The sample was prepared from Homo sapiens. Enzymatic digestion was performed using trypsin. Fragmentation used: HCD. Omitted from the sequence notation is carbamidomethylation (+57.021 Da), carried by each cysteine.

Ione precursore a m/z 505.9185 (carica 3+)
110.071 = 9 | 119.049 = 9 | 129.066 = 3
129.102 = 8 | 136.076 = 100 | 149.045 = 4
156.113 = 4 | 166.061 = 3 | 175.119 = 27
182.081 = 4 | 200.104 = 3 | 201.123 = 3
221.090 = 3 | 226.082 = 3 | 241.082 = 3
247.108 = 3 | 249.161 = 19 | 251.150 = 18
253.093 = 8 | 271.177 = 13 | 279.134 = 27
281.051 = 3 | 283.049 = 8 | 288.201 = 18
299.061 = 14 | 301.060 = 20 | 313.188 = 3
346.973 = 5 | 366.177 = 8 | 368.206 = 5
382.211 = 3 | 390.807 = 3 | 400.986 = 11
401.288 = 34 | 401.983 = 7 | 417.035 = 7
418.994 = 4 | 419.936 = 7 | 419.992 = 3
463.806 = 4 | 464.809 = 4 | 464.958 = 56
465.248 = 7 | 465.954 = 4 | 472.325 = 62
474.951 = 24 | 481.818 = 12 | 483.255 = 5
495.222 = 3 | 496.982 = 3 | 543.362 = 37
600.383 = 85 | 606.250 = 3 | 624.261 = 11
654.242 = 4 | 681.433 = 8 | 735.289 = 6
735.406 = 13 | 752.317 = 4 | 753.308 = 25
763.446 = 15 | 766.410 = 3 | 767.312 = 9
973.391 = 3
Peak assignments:
136.076 → immonium Y
600.383 → y(6)+
472.325 → y(4)+
543.362 → y(5)+
401.288 → y(3)+
175.119 → y(1)+
753.308 → b(6)+
251.150 → b(2)+
288.201 → y(2)+
763.446 → y(7)+
271.177 → y(2)-NH3+
624.261 → b(5)+
110.071 → immonium H
366.177 → b(3)+
253.093 → internal HD
735.289 → b(6)-H2O+
973.391 → b(8)+
313.188 → internal GAAL
495.222 → b(4)+
200.104 → internal GAA
606.250 → b(5)-H2O+
221.090 → internal YG
129.066 → internal GA
First choice: LHDQ[+0.9840]EEYGAALIR (99%)
Mods: deamidation on Q4
Monoisotopic mass: 1514.7365 Da
Error: -1.9 ppm
Explained intensity: 58%
Cleavages seen: 11 of 12
Protein's organism: Homo sapiens
Order not shown by the fragments: L1-H2